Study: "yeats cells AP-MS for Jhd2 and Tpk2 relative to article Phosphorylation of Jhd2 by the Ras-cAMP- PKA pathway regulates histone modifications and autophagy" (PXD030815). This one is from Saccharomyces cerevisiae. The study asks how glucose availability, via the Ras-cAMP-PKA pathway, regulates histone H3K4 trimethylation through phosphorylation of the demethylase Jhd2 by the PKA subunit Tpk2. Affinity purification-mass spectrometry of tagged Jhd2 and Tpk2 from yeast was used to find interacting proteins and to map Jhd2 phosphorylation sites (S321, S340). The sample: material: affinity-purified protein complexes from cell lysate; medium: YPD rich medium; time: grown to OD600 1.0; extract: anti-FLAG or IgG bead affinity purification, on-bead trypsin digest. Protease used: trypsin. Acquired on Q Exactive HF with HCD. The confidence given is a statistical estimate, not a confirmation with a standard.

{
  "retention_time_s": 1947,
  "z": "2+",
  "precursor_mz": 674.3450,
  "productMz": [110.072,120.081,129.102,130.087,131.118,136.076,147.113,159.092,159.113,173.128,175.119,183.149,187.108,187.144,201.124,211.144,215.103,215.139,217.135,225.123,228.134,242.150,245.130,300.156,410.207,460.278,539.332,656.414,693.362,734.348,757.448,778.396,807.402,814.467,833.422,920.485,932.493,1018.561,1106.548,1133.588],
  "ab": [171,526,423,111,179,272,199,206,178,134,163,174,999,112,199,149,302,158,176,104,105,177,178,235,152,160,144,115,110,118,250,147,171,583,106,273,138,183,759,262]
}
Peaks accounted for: 175.119 y1, 693.362 y5, 807.402 y6, 920.485 y7, 1106.548 y9, 242.150 b2, 225.123 b2-NH3, 410.207 b4-H2O, 300.156 int GEL, 120.081 imm F
Possible sequences:
1) LQGELNFIEER (90%)
Mods: none
Calculated mass: 1346.6830 Da
Error: -5.6 ppm
Explained intensity: 29%
Bond coverage: 5 of 10
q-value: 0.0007
Organism: Saccharomyces cerevisiae